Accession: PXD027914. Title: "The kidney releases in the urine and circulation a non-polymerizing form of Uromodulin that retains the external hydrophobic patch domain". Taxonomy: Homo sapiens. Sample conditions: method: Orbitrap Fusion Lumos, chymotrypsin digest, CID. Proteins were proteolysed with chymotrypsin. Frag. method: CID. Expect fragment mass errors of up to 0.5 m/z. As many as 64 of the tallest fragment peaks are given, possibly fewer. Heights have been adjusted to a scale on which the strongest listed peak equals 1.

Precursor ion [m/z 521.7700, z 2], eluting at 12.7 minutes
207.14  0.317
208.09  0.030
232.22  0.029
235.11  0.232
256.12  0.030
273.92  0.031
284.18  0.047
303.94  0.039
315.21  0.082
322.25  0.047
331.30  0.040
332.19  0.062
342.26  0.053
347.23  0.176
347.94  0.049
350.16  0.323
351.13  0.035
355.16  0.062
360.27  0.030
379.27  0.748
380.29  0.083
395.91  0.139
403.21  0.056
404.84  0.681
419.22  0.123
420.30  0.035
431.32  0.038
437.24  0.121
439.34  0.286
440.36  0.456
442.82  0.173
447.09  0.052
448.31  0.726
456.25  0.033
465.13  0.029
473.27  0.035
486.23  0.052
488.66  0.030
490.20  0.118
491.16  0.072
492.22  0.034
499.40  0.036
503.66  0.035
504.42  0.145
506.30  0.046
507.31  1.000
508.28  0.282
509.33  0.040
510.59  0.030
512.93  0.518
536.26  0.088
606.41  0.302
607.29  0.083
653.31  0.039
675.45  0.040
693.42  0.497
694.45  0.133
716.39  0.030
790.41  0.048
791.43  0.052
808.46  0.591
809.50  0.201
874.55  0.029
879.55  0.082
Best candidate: YADSVKGRF, 0.99
Mods: none; Molecular formula: C47H71N13O14; Monoisotopic mass: 1041.5243 Da; Precursor error: +1.1 ppm; Intensity explained: 77%; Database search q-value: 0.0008; Stretches of unproven order: G7-R8
Peak identities: 207.14 = a2, 235.11 = b2, 332.19 = b3-H2O, 347.23 = y6 2+, 350.16 = b3, 351.13 = b3 13C, 379.27 = y3, 380.29 = y3 13C, 395.91 = y7-H2O 2+, 404.84 = y7 2+, 419.22 = b4-H2O, 420.30 = b4-H2O 13C, 437.24 = b4, 439.34 = b8 2+, 440.36 = y8 2+, 490.20 = y4-NH3, 507.31 = y4, 508.28 = y4 13C, 512.93 = precursor-H2O 2+, 536.26 = b5, 606.41 = y5, 607.29 = y5 13C, 675.45 = y6-H2O, 693.42 = y6, 694.45 = y6 13C, 790.41 = y7-H2O, 791.43 = y7-NH3, 808.46 = y7, 809.50 = y7 13C, 879.55 = y8